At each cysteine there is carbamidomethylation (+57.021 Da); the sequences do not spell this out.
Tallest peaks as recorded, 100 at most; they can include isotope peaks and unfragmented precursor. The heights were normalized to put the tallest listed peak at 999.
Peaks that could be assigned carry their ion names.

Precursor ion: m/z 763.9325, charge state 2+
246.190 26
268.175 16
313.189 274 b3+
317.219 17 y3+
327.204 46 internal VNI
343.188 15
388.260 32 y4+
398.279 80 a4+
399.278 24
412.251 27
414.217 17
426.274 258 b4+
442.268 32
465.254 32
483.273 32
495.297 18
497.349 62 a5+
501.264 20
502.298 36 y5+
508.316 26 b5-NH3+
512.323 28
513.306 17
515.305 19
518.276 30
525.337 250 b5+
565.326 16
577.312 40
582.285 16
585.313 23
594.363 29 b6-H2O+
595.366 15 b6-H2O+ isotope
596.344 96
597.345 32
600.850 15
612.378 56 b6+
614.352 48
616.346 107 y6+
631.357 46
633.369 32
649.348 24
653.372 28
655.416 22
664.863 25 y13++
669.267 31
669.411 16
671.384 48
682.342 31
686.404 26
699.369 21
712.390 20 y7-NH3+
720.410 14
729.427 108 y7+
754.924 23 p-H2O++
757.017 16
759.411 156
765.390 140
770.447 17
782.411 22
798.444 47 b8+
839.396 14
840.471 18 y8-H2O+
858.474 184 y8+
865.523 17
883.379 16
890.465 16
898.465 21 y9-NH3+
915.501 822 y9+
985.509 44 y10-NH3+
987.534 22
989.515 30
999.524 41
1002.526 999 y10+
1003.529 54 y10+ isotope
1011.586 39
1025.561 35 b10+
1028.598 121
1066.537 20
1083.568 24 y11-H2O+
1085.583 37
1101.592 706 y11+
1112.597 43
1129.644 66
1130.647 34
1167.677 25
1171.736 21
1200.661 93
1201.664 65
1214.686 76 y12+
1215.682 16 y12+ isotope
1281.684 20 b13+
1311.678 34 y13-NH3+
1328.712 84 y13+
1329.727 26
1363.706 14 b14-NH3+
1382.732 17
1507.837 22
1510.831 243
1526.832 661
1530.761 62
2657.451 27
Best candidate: VVNIVSGELNNAAVK
Estimated confidence: 99%
Mods: none | Elemental formula: C66H115N19O22 | Intensity explained: 60% | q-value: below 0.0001 | Neutral mass: 1525.850 Da
Probably mixed in: AASVATIGVQLNTGAR [z=2] - b7+ 614.352, y6+ 631.357, y7+ 759.411, b9+ 770.447, b11+ 1011.586, y11+ 1129.644

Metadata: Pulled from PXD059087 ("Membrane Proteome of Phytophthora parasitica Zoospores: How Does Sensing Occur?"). Sample species: Phytophthora nicotianae. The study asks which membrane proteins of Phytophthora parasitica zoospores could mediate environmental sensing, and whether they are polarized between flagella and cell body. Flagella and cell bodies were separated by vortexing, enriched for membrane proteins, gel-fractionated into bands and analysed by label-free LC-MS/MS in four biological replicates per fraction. Digestion: trypsin. Mass spectrometer used: timsTOF Pro.